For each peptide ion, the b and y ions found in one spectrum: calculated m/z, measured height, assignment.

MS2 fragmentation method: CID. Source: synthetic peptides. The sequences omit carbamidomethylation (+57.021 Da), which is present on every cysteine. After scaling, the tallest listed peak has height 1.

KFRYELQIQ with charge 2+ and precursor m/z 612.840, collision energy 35
<pre>
260.160,0.10 y2
276.171,0.01 b2
388.219,0.02 y3
419.235,0.01 b6++
432.272,0.03 b3
483.264,0.20 b7++
501.303,0.02 y4
539.806,1.00 b8++
548.793,0.04 y8++
595.335,0.09 b4
630.346,0.01 y5
724.378,0.09 b5
793.409,0.01 y6
837.462,0.14 b6
949.510,0.05 y7
965.520,0.31 b7
1078.604,0.26 b8
1096.579,0.08 y8
</pre>

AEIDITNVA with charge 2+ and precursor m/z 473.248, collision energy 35
<pre>
189.123,0.07 y2
201.087,0.06 b2
303.166,0.09 y3
314.171,0.06 b3
404.214,0.76 y4
429.198,0.53 b4
517.298,0.02 y5
542.282,1.00 b5
632.325,0.07 y6
643.330,0.17 b6
745.409,0.03 y7
757.373,0.25 b7
856.441,0.26 b8
874.452,0.01 y8
</pre>

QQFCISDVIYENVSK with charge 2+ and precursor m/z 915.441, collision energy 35
<pre>
333.213,0.03 y3
404.193,0.12 b3
447.256,0.18 y4
564.224,0.06 b4
576.299,0.13 y5
577.290,0.03 y10++
677.308,0.15 b5
713.848,0.05 y12++
739.362,0.79 y6
764.340,0.12 b6
787.382,0.11 y13++
851.411,0.21 y14++
852.446,0.88 y7
879.367,0.33 b7
951.515,0.16 y8
978.435,0.12 b8
1066.542,0.30 y9
1091.519,0.05 b9
1153.573,1.00 y10
1254.582,0.01 b10
1266.658,0.22 y11
1383.625,0.05 b11
1426.688,0.26 y12
1497.668,0.01 b12
1573.757,0.24 y13
1596.736,0.02 b13
1683.768,0.06 b14
1701.815,0.05 y14
</pre>

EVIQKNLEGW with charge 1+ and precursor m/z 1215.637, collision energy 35
<pre>
342.202,0.01 b3
391.161,0.02 y3
470.261,0.12 b4
504.245,0.01 y4
598.356,0.16 b5
618.288,0.02 y5
712.399,0.23 b6
746.383,0.52 y6
825.483,0.44 b7
874.442,0.28 y7
954.525,1.00 b8
987.526,0.37 y8
1011.547,0.30 b9
1086.594,0.11 y9
</pre>

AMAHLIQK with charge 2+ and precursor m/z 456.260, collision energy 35
<pre>
147.113,0.11 y1
203.085,0.23 b2
251.173,0.02 y4++
262.636,0.01 b5++
274.122,0.07 b3
275.171,0.09 y2
319.703,0.21 y5++
355.221,1.00 y6++
383.207,0.08 b7++
388.255,0.15 y3
411.181,0.12 b4
420.742,0.33 y7++
501.340,0.26 y4
524.265,0.18 b5
637.349,0.25 b6
638.398,0.52 y5
709.436,0.84 y6
765.408,0.41 b7
840.476,0.02 y7
</pre>

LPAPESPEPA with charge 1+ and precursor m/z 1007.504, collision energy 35
<pre>
282.181,0.01 b3
316.150,0.01 y3
379.234,0.01 b4
413.203,0.14 y4
500.235,0.12 y5
508.277,0.10 b5
595.309,0.23 b6
692.361,0.03 b7
726.330,1.00 y7
797.368,0.29 y8
821.404,0.97 b8
894.420,0.14 y9
918.457,0.04 b9
</pre>

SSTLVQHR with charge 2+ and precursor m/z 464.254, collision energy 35
<pre>
175.071,0.17 b2
175.119,0.17 y1
270.156,0.06 y4++
276.119,0.13 b3
312.178,0.35 y2
326.698,0.16 y5++
377.198,0.74 b7++
377.222,0.74 y6++
389.203,0.16 b4
420.738,0.33 y7++
440.236,0.85 y3
488.271,0.09 b5
539.305,1.00 y4
616.330,0.03 b6
652.389,0.43 y5
753.389,0.31 b7
753.437,0.31 y6
840.469,0.02 y7
</pre>

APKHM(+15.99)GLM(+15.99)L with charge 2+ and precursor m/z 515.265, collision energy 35
<pre>
169.097,0.05 b2
279.137,0.29 y2
291.147,0.01 b5++
297.192,0.10 b3
367.172,0.02 y6++
376.200,0.08 b7++
392.221,0.03 y3
431.220,0.30 y7++
434.251,0.06 b4
449.243,0.06 y4
449.717,1.00 b8++
479.746,0.51 y8++
581.286,0.11 b5
596.278,0.12 y5
638.308,0.02 b6
733.337,0.26 y6
751.392,0.27 b7
861.432,0.09 y7
898.427,0.01 b8
958.485,0.01 y8
</pre>

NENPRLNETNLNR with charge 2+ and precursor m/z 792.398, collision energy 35
<pre>
244.093,0.06 b2
289.162,0.04 y2
358.136,0.02 b3
402.246,0.04 y3
455.188,0.04 b4
484.233,0.01 b8++
487.257,0.04 y8++
516.289,0.06 y4
565.307,0.09 y9++
591.779,0.08 b10++
611.290,0.12 b5
613.834,0.41 y10++
617.337,0.38 y5
648.321,0.09 b11++
670.855,1.00 y11++
705.342,0.06 b12++
724.374,0.10 b6
735.376,0.12 y12++
746.379,0.15 y6
838.417,0.08 b7
860.422,0.15 y7
967.459,0.31 b8
973.506,0.19 y8
1068.507,0.06 b9
1129.607,0.09 y9
1182.550,0.08 b10
1226.660,0.01 y10
1295.634,0.09 b11
1340.703,0.02 y11
1409.677,0.38 b12
1469.745,0.01 y12
</pre>

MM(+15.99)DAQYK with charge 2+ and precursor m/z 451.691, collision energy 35
<pre>
147.113,0.05 y1
255.140,0.01 y4++
279.083,0.16 b2
310.176,0.14 y2
394.110,0.13 b3
438.235,0.12 y3
465.147,0.04 b4
509.272,0.12 y4
593.206,0.07 b5
624.299,1.00 y5
756.269,0.11 b6
771.334,0.37 y6
</pre>

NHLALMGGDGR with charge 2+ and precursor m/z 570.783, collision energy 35
<pre>
175.119,0.01 y1
231.109,0.01 y5++
232.140,0.23 y2
252.109,0.44 b2
275.161,0.01 b5++
340.681,0.01 b6++
347.167,0.13 y3
353.171,0.01 y7++
365.193,0.46 b3
369.192,0.01 b7++
388.690,0.01 y8++
397.703,0.01 b8++
404.189,0.07 y4
436.230,0.23 b4
445.232,0.01 y9++
455.216,0.01 b9++
461.210,0.38 y5
513.761,0.21 y10++
549.314,0.26 b5
592.251,0.38 y6
680.355,0.24 b6
705.335,0.44 y7
737.376,0.06 b7
776.372,1.00 y8
794.398,0.02 b8
889.456,0.78 y9
909.425,0.25 b9
966.446,0.01 b10
1026.515,0.01 y10
</pre>